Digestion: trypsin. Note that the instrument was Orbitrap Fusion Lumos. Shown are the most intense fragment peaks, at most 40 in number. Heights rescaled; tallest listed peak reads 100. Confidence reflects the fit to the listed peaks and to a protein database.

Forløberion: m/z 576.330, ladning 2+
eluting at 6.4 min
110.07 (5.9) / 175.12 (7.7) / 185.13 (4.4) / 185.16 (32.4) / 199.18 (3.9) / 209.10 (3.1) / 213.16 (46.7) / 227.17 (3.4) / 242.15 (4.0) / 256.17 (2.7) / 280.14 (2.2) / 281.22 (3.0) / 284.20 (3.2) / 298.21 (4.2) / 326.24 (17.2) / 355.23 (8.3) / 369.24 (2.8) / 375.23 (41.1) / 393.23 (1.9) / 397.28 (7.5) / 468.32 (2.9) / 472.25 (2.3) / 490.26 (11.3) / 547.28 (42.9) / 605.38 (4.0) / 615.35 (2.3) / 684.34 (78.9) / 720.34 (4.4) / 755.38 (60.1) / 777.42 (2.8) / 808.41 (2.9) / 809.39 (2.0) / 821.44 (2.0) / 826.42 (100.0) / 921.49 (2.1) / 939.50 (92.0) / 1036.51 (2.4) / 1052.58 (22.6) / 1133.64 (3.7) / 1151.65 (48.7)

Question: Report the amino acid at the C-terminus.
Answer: R (arginine).

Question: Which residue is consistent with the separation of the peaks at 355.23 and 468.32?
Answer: gap=113.09; residue=leucine or isoleucine (L/I); residue mass=113.08

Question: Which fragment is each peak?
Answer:
imm(H): 110.07
y1+: 175.12
b2+: 242.15
b3+: 355.23
b4+: 468.32
y4+: 547.28
b5+: 605.38
y5+: 684.34
precursor+: 1151.65

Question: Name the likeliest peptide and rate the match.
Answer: IQLIHDEKR
Confidence: fairly high
Also possible: none

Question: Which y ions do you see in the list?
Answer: y1, y4 and y5.

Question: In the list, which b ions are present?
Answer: b2, b3, b4 and b5.

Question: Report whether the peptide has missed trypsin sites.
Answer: Cleavage did not occur after K8; the total is 1.